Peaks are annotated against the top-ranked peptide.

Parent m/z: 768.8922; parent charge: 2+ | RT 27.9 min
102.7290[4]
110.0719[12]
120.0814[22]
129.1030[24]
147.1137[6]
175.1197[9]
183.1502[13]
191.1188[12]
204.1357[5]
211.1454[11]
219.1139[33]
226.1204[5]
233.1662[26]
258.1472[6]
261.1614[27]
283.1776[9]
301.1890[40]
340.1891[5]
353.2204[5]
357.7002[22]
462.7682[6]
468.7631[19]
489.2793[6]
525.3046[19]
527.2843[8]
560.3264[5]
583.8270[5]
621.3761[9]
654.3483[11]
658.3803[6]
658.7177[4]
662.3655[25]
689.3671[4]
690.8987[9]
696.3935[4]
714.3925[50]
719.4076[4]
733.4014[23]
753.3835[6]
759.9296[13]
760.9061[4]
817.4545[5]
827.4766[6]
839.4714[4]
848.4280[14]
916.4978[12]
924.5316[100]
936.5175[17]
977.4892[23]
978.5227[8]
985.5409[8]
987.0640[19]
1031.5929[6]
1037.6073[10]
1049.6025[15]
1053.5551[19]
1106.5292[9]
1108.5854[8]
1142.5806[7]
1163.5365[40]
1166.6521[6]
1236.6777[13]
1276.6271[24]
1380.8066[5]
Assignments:
ion	m/z
y10	1163.5365
b2	261.1614
a2	233.1662
y5	662.3655
y11	1276.6271
y6	733.4014
Imm-F	120.0814
y7	848.4280
y1	175.1197
Peptide call: FLLGEEDAPQVYR
Match probability: 0.99
PTMs: none
Elemental formula: C70H105N17O22
Share of listed intensity explained: 23%
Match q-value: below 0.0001
Organism: Acididesulfobacillus acetoxydans
Measured neutral mass: 1535.770 Da
Residues the ladder does not order: F1-L2, G4-E6, P9-Y12
Apparently also in the isolation window: FALPLEKDAPGKIPLPQGVSAR (3+, m/z 768.78): b2 219.1139, y5 489.2793, y7 714.3925, y8 827.4766, y9 924.5316, b9 985.5409

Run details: Species: Acididesulfobacillus acetoxydans. Recorded for this sample: strain: DSM 29876; material: cells; medium: anoxic basal medium with glycerol and yeast extract; time: mid-exponential phase; treatment: nitrate as electron acceptor (20 mM nitrate). Digestion protease: trypsin. These are HCD spectra acquired on Orbitrap Exploris 480.